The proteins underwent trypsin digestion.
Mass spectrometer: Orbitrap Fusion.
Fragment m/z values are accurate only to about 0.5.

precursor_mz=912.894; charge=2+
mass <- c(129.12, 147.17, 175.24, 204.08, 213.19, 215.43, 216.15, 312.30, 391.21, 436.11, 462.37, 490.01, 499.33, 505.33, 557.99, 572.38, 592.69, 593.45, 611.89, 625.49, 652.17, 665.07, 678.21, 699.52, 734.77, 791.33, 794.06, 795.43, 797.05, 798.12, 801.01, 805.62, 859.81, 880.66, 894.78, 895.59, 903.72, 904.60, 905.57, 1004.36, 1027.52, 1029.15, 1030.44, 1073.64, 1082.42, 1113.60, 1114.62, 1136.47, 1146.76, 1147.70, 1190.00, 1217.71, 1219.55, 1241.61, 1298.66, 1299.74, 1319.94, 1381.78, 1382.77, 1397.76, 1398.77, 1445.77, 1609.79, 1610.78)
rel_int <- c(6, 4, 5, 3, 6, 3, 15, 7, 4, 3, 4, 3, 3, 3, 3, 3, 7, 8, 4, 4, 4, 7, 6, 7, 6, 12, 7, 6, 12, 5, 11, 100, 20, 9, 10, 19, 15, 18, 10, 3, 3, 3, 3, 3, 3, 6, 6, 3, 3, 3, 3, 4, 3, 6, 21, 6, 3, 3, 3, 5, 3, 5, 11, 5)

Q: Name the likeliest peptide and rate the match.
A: SQPDVGQQC(cam)FSEASER
Estimated confidence: 99%

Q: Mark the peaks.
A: 805.62: y14^2+; 1298.66: y11; 216.15: b2; 903.72: p-18^2+; 1609.79: y14; 699.52: y12^2+; 1113.60: y9; 1299.74: y11 M+1; 1241.61: y10; 1397.76: y12; 1610.78: y14 M+1; 175.24: y1; 462.37: y4; 391.21: y3; 1217.71: b11-17; 1398.77: y12 M+1; 499.33: a5

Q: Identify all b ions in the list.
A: b2.